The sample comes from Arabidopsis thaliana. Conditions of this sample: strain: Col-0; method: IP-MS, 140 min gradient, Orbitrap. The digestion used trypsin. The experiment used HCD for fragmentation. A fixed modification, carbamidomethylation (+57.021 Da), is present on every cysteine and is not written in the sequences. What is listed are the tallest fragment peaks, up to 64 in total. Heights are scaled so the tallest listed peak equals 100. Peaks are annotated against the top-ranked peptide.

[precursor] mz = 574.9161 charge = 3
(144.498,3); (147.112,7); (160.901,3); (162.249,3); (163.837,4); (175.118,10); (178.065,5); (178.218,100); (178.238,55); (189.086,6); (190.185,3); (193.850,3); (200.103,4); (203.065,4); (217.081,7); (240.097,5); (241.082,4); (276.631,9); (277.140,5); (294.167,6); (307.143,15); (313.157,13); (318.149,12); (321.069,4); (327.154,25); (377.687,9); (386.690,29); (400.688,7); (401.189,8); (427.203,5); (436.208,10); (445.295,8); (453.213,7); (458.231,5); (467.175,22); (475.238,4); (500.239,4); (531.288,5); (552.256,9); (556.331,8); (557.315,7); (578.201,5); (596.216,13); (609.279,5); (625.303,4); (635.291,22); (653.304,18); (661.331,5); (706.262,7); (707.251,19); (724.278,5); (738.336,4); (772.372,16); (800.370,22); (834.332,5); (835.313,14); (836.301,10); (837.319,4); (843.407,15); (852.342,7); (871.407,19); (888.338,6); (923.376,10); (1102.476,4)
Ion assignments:
- y1, 147.112
- int(AQ), 200.103
- b4 2+, 276.631
- b2-NH3, 277.140
- b2, 294.167
- y2, 307.143
- b5-H2O 2+, 318.149
- int(CC), 321.069
- b5 2+, 327.154
- b6 2+, 400.688
- b6 2+ iso1, 401.189
- b7-H2O 2+, 427.203
- b7 2+, 436.208
- y3, 467.175
- b8 2+, 500.239
- b4, 552.256
- y4-H2O, 578.201
- y4, 596.216
- a5, 625.303
- b5-H2O, 635.291
- b5, 653.304
- y5-H2O, 706.262
- y5-NH3, 707.251
- y5, 724.278
- a6, 772.372
- b6, 800.370
- y6-H2O, 834.332
- y6-NH3, 835.313
- a7, 843.407
- y6, 852.342
- b7, 871.407
- y7, 923.376
Best candidate: HREETFAQQECCK (99%)
Formula: C69H107N23O25S2
Calculated monoisotopic mass: 1721.7250 Da
Precursor mass error: +0.9 ppm
Share of listed intensity explained: 50%
Cleavages seen: 10 of 12
Neutral mass: 1721.726 Da
Order not fixed by the main ion series: H1-R2